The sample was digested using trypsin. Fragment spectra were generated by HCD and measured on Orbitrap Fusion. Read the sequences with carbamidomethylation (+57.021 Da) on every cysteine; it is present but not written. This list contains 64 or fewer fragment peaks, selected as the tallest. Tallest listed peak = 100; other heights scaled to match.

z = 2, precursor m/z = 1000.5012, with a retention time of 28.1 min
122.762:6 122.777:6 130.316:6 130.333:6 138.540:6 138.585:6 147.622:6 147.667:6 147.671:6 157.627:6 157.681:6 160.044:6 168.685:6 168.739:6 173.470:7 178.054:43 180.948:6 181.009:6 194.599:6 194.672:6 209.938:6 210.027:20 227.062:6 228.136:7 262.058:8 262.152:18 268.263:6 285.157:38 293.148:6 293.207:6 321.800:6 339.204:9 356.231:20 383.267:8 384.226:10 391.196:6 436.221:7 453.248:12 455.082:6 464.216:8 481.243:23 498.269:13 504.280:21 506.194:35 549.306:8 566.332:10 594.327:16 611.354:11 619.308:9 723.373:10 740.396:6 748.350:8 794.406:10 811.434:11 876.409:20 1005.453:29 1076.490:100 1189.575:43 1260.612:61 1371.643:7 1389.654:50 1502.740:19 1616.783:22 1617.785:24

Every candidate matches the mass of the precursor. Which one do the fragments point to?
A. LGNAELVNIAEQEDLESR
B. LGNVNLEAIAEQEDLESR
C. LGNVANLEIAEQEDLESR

Which one? B, LGNVNLEAIAEQEDLESR.

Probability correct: 99%
Peak identities:
- y9, 1076.490
- y11, 1260.612
- y12, 1389.654
- y10, 1189.575
- b3, 285.157
- y8, 1005.453
- y14 iso1, 1617.785
- b5-NH3, 481.243
- y14, 1616.783
- y4, 504.280
- y7, 876.409
- a4, 356.231
- y13, 1502.740
- y2, 262.152
- b6-NH3, 594.327
- b5, 498.269
- b8, 811.434
- b6, 611.354
- b8-NH3, 794.406
- b7-NH3, 723.373
- b4, 384.226
- y5, 619.308
- y6, 748.350
- internal-NL, 228.136
- y12-H2O, 1371.643
- y3, 391.196
- b7, 740.396